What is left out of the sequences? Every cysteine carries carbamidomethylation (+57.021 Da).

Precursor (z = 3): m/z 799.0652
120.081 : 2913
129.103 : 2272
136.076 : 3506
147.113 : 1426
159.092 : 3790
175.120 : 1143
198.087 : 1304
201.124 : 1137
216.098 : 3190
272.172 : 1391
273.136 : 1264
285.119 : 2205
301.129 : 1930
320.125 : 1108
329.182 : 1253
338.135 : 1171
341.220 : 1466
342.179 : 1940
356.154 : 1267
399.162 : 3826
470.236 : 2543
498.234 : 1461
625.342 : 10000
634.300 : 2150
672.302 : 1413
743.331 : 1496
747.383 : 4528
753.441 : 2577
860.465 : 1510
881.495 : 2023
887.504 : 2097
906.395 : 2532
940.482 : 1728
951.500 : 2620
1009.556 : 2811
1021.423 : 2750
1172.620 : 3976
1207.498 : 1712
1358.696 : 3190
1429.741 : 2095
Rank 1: [+43.0058]-ASQSVSSYLAWYQQKPGQAPR (prob. 0.80)
Neutral mass: 2394.174 Da
Peak assignments:
ion	m/z
immonium Y	136.076
immonium W	159.092
y1	175.120
int. SQ-H2O	198.087
int. SQ	216.098
y2	272.172
int. SSY-H2O	320.125
int. SSY	338.135
b4-H2O	399.162
b5-H2O	498.234
y6	625.342
b7-H2O	672.302
y7	753.441
y8	881.495
y16^2	940.482
y9	1009.556
y10	1172.620
y11	1358.696
y12	1429.741

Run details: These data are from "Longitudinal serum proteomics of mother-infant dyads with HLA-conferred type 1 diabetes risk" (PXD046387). The sample material stems from Homo sapiens. Conditions of this sample: material: serum; clinical group: HLA-conferred type 1 diabetes risk. Protein digestion was performed with trypsin. Setup: Q Exactive HF, HCD.